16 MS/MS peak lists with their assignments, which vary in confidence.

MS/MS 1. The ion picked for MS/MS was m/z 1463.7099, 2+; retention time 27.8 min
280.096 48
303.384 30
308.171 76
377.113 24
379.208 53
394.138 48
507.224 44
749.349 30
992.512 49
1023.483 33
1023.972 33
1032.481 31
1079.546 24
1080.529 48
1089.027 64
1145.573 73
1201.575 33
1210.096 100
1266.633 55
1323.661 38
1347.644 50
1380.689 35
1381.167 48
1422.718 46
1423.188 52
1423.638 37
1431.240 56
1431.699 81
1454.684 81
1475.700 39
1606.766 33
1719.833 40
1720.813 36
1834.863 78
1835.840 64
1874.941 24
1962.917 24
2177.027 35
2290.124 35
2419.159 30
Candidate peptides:
  VAHAKEENLSMHQMLDQTLLELNNM[+15.9949] selected as M+1: high
Matched intensity: 74% | Measured neutral mass: 2925.405 Da (M+1 peak)
Ion assignments: 280.096 is y2+ | 308.171 is b3+ | 377.113 is y3-NH3+ | 379.208 is b4+ | 394.138 is y3+ | 507.224 is y4+ | 749.349 is y6+ | 992.512 is b9+ | 1023.483 is b18-H2O++ | 1023.972 is y17++ | 1032.481 is b18++ | 1079.546 is b10+ | 1080.529 is b19-NH3++ | 1089.027 is b19++ | 1145.573 is b20++ | 1201.575 is b21-NH3++ | 1210.096 is b21++ | 1266.633 is b22++ | 1323.661 is b23++ | 1347.644 is b12+ | 1380.689 is b24++ | 1454.684 is parent-NH3++ | 1475.700 is b13+ | 1606.766 is b14+ | 1719.833 is b15+ | 1834.863 is b16+ | 1962.917 is b17+ | 2177.027 is b19+ | 2290.124 is b20+ | 2419.159 is b21+

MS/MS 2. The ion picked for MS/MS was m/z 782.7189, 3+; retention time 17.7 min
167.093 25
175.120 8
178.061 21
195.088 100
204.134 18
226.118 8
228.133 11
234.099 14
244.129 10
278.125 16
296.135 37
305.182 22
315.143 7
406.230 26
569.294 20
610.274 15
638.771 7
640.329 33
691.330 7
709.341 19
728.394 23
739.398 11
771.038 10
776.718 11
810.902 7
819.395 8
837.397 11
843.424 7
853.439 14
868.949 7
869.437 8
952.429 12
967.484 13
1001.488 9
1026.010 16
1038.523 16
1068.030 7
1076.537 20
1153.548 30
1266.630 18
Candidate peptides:
  GHTWQVQDKIDANNVAYTTGK: very high
Error: -2.2 ppm | Matched intensity: 82% | Protein: Gamma-butyrobetaine dioxygenase (BBOX1, O75936) | Measured neutral mass: 2345.135 Da
Ion assignments: 167.093 is a2+ | 195.088 is b2+ | 204.134 is y2+ | 228.133 is int. QV | 244.129 is int. DK | 278.125 is b3-H2O+ | 296.135 is b3+ | 305.182 is y3+ | 315.143 is int. WQ | 406.230 is y4+ | 569.294 is y5+ | 610.274 is b5+ | 640.329 is y6+ | 691.330 is b6-H2O+ | 709.341 is b6+ | 739.398 is y7+ | 776.718 is parent-H2O+++ | 810.902 is y15-NH3++ | 837.397 is b7+ | 853.439 is y8+ | 868.949 is y16++ | 952.429 is b8+ | 967.484 is y9+ | 1026.010 is y18++ | 1038.523 is y10+ | 1068.030 is y19-NH3++ | 1076.537 is y19++ | 1153.548 is y11+ | 1266.630 is y12+

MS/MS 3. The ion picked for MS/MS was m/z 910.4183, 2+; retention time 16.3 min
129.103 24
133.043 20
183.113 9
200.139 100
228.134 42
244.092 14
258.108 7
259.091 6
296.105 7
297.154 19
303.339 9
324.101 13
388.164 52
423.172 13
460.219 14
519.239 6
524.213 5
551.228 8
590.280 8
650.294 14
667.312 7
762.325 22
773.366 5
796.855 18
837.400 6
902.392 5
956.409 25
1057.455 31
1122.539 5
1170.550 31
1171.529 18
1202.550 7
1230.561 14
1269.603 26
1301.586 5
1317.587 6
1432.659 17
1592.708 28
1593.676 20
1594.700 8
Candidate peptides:
  NIC[+57.0215]YVITH[+57.0215]GDAKDQE: moderate
Measured neutral mass: 1818.822 Da
Ion assignments: 133.043 is C(cam) immonium | 200.139 is a2+ | 228.134 is b2+ | 244.092 is int. DQ | 258.108 is y2-H2O+ | 259.091 is y2-NH3+ | 296.105 is int. C[+57.0215]Y-CO | 324.101 is int. C[+57.0215]Y | 388.164 is b3+ | 423.172 is int. C[+57.0215]YV | 519.239 is y4+ | 551.228 is b4+ | 590.280 is y5+ | 650.294 is b5+ | 762.325 is y7+ | 796.855 is y13++ | 956.409 is y8+ | 1057.455 is y9+ | 1170.550 is y10+ | 1230.561 is b10+ | 1269.603 is y11+ | 1301.586 is b11+ | 1432.659 is y12+ | 1592.708 is y13+

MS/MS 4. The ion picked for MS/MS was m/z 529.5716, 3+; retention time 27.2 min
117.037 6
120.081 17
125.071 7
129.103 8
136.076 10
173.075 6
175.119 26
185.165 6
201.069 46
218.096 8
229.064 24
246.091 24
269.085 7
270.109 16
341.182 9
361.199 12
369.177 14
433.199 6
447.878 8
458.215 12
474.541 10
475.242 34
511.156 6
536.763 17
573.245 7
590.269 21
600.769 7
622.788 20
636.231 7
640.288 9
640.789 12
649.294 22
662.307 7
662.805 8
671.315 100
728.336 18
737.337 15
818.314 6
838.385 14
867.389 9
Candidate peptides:
  MNPGDVITFDNWR + a sodium ion in place of a proton (+21.982 Da) (site open): high
Protein: Gamma-butyrobetaine dioxygenase (BBOX1, O75936) | Measured neutral mass: 1585.693 Da
Ion assignments: 120.081 is F immonium | 175.119 is y1+ | 218.096 is a2+ | 229.064 is b2-NH3+ | 246.091 is b2+ | 361.199 is y2+ | 447.878 is y11+++ | 458.215 is y3-NH3+ | 475.242 is y3+ | 573.245 is y4-NH3+ | 590.269 is y4+ | 622.788 is y10++ | 662.307 is y11-H2O++ | 662.805 is y11-NH3++ | 671.315 is y11++ | 728.336 is y12++ | 737.337 is y5+ | 838.385 is y6+

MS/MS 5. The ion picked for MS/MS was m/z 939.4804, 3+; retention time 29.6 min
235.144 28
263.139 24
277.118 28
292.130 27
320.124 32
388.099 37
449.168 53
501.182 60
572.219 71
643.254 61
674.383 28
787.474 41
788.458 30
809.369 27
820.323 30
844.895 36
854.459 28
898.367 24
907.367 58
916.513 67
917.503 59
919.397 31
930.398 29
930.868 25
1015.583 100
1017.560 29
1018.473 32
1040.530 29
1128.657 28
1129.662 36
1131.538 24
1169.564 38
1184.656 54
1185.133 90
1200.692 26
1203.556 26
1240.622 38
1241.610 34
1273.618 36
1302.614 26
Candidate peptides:
  S[+27.9949]GFEPASLKEEVGEEAIVELVENGKK: very low
  [+27.9949]-SGFEPASLKEEVGEEAIVELVENGKK: very low
Too few site-determining ions to place the modification firmly.
Measured neutral mass: 2815.419 Da
Ion assignments for the leading candidate: 292.130 is a3+ | 320.124 is b3+ | 449.168 is b4+ | 674.383 is y6+ | 787.474 is y7+ | 809.369 is b15++ | 844.895 is b16++ | 916.513 is y8+ | 1015.583 is y9+ | 1128.657 is y10+ | 1129.662 is y10+ iso1 | 1184.656 is y22++ | 1203.556 is b11+ | 1302.614 is b12+

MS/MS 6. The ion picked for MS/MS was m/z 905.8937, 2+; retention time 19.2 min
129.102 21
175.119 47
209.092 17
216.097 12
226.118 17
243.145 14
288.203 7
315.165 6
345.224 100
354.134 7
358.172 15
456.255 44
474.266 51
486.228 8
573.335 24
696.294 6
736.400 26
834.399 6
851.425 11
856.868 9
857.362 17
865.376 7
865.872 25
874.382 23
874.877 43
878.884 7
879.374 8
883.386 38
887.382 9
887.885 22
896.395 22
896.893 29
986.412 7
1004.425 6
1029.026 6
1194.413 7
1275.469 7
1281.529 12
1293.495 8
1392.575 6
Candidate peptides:
  NKDQGTYEDYVEGLR with an aluminium ion in place of three protons (+23.958 Da) (unlocalised): high
Protein: Myosin light polypeptide 6 (MYL6, P60660) | Measured neutral mass: 1809.773 Da
Ion assignments: 175.119 is y1+ | 226.118 is b2-NH3+ | 243.145 is b2+ | 288.203 is y2+ | 345.224 is y3+ | 358.172 is b3+ | 456.255 is y4-H2O+ | 474.266 is y4+ | 486.228 is b4+ | 573.335 is y5+ | 736.400 is y6+ | 834.399 is y7-NH3+ | 851.425 is y7+ | 896.893 is parent-H2O++ | 986.412 is y8-H2O+ | 1004.425 is y8+

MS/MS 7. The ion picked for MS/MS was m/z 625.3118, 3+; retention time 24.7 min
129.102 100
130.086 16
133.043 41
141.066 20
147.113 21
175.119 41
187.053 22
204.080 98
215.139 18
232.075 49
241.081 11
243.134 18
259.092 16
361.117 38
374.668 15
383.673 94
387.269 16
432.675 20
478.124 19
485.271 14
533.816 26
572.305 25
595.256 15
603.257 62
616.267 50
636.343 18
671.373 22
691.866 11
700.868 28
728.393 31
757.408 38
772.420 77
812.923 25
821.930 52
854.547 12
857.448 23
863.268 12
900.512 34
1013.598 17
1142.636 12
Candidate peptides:
  C[+57.0215]AELEEELKTVTN[-17.0265]NLK: very low
  C[+57.0215]AELEEELKTVTNN[-17.0265]LK: very low
Too few site-determining ions to place the modification firmly.
Measured neutral mass: 1872.914 Da
Ion assignments for the leading candidate: 129.102 is y1-H2O+ | 130.086 is y1-NH3+ | 133.043 is a1+ | 147.113 is y1+ | 204.080 is a2+ | 215.139 is int. EL-CO | 232.075 is b2+ | 241.081 is int. EE-H2O | 243.134 is int. EL | 259.092 is int. EE | 361.117 is b3+ | 572.305 is y5+ | 636.343 is y11++ | 671.373 is y6+ | 691.866 is y12-H2O++ | 700.868 is y12++ | 757.408 is y13++ | 772.420 is y7+ | 812.923 is y14-H2O++ | 821.930 is y14++ | 857.448 is y15++ | 900.512 is y8+ | 1013.598 is y9+ | 1142.636 is y10+

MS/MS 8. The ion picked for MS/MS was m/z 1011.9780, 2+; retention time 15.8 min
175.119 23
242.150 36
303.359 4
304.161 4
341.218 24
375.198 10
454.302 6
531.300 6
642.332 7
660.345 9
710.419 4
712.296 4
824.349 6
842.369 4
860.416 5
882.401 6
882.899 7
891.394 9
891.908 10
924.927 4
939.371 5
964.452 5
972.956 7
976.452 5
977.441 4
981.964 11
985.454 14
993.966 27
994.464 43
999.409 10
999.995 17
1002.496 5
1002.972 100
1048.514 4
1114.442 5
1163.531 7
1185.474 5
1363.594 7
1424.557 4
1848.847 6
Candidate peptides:
  IQVLQQQADDAEERAER with an aluminium ion in place of three protons (+23.958 Da) (unlocalised): high
Measured neutral mass: 2021.941 Da
Ion assignments: 175.119 is y1+ | 242.150 is b2+ | 304.161 is y2+ | 341.218 is b3+ | 375.198 is y3+ | 454.302 is b4+ | 531.300 is y4+ | 642.332 is y5-H2O+ | 660.345 is y5+ | 710.419 is b6+ | 712.296 is y12-H2O++ | 860.416 is y7+ | 882.401 is y15-H2O++ | 882.899 is y15-NH3++ | 891.394 is y15++ | 924.927 is b16++ | 999.409 is y8+ | 1002.972 is parent-H2O++ | 1114.442 is y9+ | 1163.531 is b10+ | 1185.474 is y10+ | 1363.594 is b12+ | 1424.557 is y12-NH3+ | 1848.847 is b16+

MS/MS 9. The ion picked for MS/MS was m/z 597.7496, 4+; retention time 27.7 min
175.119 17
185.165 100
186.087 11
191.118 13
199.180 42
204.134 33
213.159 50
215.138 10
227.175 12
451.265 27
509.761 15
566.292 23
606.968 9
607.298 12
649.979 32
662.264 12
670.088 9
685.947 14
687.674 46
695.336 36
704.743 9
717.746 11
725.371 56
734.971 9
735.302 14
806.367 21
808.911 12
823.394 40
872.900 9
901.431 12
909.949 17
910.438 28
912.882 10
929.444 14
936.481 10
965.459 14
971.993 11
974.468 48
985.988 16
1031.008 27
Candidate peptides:
  NAFAC[+57.0215]FDEEATGTIQEDYLR, carrying a calcium ion in place of two protons (+37.947 Da) at an undetermined site: low
Measured neutral mass: 2386.969 Da
Ion assignments: 175.119 is y1+ | 186.087 is b2+ | 451.265 is y3+ | 566.292 is y4+ | 695.336 is y5+ | 806.367 is y6-NH3+ | 823.394 is y6+ | 912.882 is y15++ | 936.481 is y7+

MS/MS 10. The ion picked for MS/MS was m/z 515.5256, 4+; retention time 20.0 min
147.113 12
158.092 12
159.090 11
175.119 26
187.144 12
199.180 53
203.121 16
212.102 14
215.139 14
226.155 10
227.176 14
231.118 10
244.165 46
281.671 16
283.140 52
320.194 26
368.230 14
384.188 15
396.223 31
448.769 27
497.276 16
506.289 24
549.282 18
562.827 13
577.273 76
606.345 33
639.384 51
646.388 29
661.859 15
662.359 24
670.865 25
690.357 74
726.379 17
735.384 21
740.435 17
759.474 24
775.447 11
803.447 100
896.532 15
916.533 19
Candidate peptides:
  VK[+14.0157]NAYEESLDHLETLKR: low
  VKNAYE[+14.0157]ESLDHLETLKR: very low
Too few site-determining ions to place the modification firmly.
Measured neutral mass: 2058.073 Da
Ion assignments for the leading candidate: 158.092 is y1-NH3+ | 175.119 is y1+ | 448.769 is y7++ | 497.276 is y8-H2O++ | 562.827 is y9++ | 606.345 is y10++ | 646.388 is y5+ | 661.859 is y11-H2O++ | 662.359 is y11-H2O++ iso1 | 670.865 is y11++ | 726.379 is y12-H2O++ | 735.384 is y12++ | 759.474 is y6+ | 896.532 is y7+

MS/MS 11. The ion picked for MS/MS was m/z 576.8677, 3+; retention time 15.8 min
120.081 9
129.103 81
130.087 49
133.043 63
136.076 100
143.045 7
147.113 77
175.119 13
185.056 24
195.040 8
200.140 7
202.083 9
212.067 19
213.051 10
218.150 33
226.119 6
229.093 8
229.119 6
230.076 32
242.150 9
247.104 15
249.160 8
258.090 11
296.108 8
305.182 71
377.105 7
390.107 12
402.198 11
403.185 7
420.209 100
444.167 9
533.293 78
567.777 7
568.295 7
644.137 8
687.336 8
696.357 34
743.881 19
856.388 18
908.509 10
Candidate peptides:
  DNC[+57.0215]PC[+57.0215]SDC[+57.0215]YLDSAK and an aluminium ion in place of three protons (+23.958 Da), position not fixed by the fragments: high
Protein: Gamma-butyrobetaine dioxygenase (BBOX1, O75936) | Measured neutral mass: 1727.581 Da
Ion assignments: 129.103 is y1-H2O+ | 130.087 is y1-NH3+ | 133.043 is C(cam) immonium | 136.076 is Y immonium | 147.113 is y1+ | 200.140 is y2-H2O+ | 202.083 is a2+ | 212.067 is b2-H2O+ | 213.051 is b2-NH3+ | 218.150 is y2+ | 229.119 is int. LD | 230.076 is b2+ | 258.090 is int. C[+57.0215]P | 305.182 is y3+ | 390.107 is b3+ | 402.198 is y4-H2O+ | 403.185 is y4-NH3+ | 420.209 is y4+ | 533.293 is y5+ | 644.137 is int. PC[+57.0215]SD[+23.9581]C[+57.0215] | 696.357 is y6+ | 856.388 is y7+

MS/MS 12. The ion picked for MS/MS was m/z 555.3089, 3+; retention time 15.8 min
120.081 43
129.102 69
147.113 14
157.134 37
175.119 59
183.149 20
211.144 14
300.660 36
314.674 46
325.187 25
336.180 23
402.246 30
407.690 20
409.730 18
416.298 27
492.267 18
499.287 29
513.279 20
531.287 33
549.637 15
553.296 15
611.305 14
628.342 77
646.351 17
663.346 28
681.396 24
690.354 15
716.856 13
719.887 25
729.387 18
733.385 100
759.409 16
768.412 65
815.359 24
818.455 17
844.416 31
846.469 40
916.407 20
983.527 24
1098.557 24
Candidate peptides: unidentified
Measured neutral mass: 1662.905 Da

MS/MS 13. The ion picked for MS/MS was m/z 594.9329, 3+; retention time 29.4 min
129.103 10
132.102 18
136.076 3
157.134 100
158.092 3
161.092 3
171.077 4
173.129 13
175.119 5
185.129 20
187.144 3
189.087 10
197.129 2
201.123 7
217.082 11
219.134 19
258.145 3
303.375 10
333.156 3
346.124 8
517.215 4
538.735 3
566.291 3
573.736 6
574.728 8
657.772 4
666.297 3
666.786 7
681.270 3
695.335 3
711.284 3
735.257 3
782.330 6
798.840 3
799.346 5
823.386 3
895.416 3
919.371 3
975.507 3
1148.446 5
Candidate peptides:
  AISEELDHALNDMTSI with an aluminium ion in place of three protons (+23.958 Da) (unlocalised): low
Measured neutral mass: 1781.777 Da
Ion assignments: 132.102 is y1+ | 157.134 is a2+ | 161.092 is int. TS-CO | 171.077 is int. TS-H2O | 185.129 is b2+ | 189.087 is int. TS | 201.123 is y2-H2O+ | 219.134 is y2+ | 666.786 is b12++ | 919.371 is b8+

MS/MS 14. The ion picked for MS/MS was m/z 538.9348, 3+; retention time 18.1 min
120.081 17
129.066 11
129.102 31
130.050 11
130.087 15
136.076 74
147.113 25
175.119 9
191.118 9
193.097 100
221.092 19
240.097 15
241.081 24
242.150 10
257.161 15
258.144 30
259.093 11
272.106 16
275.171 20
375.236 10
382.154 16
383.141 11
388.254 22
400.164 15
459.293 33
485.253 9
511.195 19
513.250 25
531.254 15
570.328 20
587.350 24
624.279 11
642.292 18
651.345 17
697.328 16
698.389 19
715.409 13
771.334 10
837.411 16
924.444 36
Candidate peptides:
  C[+39.9949]KQLEEEQQALQK: low
Measured neutral mass: 1613.783 Da
Ion assignments: 129.102 is y1-H2O+ | 130.087 is y1-NH3+ | 147.113 is y1+ | 241.081 is int. EE-H2O | 242.150 is int. QL | 257.161 is y2-H2O+ | 258.144 is y2-NH3+ | 259.093 is int. EE | 272.106 is b2+ | 275.171 is y2+ | 382.154 is b3-H2O+ | 383.141 is b3-NH3+ | 388.254 is y3+ | 400.164 is b3+ | 459.293 is y4+ | 485.253 is a4+ | 513.250 is b4+ | 570.328 is y5-NH3+ | 587.350 is y5+ | 624.279 is b5-H2O+ | 642.292 is b5+ | 698.389 is y6-NH3+ | 715.409 is y6+ | 771.334 is b6+

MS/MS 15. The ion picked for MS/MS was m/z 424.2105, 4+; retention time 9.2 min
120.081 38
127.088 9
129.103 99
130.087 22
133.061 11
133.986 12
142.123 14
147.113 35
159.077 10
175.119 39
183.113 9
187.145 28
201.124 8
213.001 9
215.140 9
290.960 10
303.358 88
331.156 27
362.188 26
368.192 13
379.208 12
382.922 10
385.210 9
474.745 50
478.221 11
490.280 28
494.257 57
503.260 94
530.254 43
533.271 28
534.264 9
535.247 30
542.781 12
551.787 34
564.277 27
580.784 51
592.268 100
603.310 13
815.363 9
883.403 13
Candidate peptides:
  [+43.0058]-RMFGGPGTASRPSSSR: high
Error: +0.9 ppm | Matched intensity: 49% | Protein: Vimentin (VIM, P08670) | Measured neutral mass: 1692.813 Da
Ion assignments: 120.081 is F immonium | 159.077 is int. GT | 175.119 is y1+ | 331.156 is b2+ | 368.192 is y11+++ | 474.745 is y9++ | 478.221 is b3+ | 494.257 is y10-H2O++ | 503.260 is y10++ | 533.271 is y5+ | 535.247 is b4+ | 542.781 is y11-H2O++ | 551.787 is y11++ | 564.277 is a5+ | 592.268 is b5+

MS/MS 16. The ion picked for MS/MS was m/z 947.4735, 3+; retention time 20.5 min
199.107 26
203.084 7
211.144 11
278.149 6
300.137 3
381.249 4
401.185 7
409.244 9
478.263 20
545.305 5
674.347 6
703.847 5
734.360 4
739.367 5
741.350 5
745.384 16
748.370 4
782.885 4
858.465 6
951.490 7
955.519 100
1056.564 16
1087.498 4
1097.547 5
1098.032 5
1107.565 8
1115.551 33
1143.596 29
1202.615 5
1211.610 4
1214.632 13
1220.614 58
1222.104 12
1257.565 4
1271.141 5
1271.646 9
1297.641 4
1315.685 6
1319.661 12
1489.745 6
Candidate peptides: no peptide assigned
Measured neutral mass: 2839.399 Da

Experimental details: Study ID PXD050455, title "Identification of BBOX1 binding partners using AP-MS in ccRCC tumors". Taxonomy: Homo sapiens. Protein digestion was performed with trypsin. The instrument in this experiment was Q Exactive HF; ions were fragmented by HCD.